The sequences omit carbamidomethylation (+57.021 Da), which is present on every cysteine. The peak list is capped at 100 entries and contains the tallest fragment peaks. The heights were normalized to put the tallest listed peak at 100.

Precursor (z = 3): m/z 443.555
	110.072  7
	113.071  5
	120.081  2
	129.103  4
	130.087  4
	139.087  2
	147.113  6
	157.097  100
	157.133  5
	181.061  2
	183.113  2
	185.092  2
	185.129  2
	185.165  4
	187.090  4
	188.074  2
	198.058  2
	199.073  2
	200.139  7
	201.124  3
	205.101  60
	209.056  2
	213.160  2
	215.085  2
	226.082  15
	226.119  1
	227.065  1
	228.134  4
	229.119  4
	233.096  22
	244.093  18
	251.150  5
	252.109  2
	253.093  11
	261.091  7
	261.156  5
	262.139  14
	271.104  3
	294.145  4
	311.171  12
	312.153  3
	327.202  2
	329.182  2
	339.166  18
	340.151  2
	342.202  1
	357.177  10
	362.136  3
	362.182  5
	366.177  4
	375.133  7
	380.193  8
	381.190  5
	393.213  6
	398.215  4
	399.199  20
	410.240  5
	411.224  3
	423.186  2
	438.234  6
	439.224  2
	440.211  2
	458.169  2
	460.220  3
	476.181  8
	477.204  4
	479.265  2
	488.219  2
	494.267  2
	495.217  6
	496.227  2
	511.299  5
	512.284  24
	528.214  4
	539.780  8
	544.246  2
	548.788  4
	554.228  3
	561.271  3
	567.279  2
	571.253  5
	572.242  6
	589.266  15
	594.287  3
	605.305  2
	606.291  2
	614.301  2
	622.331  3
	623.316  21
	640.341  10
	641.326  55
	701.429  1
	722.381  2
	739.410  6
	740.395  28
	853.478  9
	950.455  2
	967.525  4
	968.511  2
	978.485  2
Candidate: TMENLVELHN[+0.9840]K [99%]
Chemical formula: C56H93N15O20S
Monoisotopic mass: 1327.6442 Da
Cleavages seen: 10 of 10
From protein: Tubby-related protein 3 (TULP3, O75386)
Location: 354-364
Species: Homo sapiens
Stretches of unproven order: none
Annotation:
m/z 147.113: y1
m/z 262.139: y2
m/z 399.199: y3
m/z 512.284: y4
m/z 641.326: y5
m/z 740.395: y6
m/z 853.478: y7
m/z 967.525: y8
m/z 548.788: y9++
m/z 614.301: y10++
m/z 233.096: b2
m/z 362.136: b3
m/z 476.181: b4
m/z 589.266: b5
m/z 129.103: y1-H2O
m/z 130.087: y1-NH3
m/z 381.190: y3-H2O
m/z 623.316: y5-H2O
m/z 722.381: y6-H2O
m/z 539.780: y9-H2O++
m/z 605.305: y10-H2O++
m/z 215.085: b2-H2O
m/z 458.169: b4-H2O
m/z 571.253: b5-H2O
m/z 572.242: b5-NH3
m/z 205.101: a2
m/z 561.271: a5
m/z 185.165: int. LV-CO
m/z 200.139: int. NL-CO
m/z 201.124: int. VE-CO
m/z 213.160: int. LV
m/z 226.082: int. EN-H2O
m/z 228.134: int. NL
m/z 229.119: int. VE
m/z 244.093: int. EN
m/z 251.150: int. LH
m/z 253.093: int. HN[+0.9840]
m/z 261.091: int. ME
m/z 327.202: int. NLV
m/z 339.166: int. ENL-H2O
m/z 342.202: int. LVE
m/z 357.177: int. ENL
m/z 362.182: int. ELH-H2O
m/z 366.177: int. LHN[+0.9840]
m/z 375.133: int. MEN
m/z 380.193: int. ELH
m/z 479.265: int. VELH
m/z 488.219: int. MENL
m/z 495.217: int. ELHN[+0.9840]
m/z 110.072: immonium H

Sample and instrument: The biological material was derived from Homo sapiens. The digest was prepared with trypsin. Fragmentation used: HCD.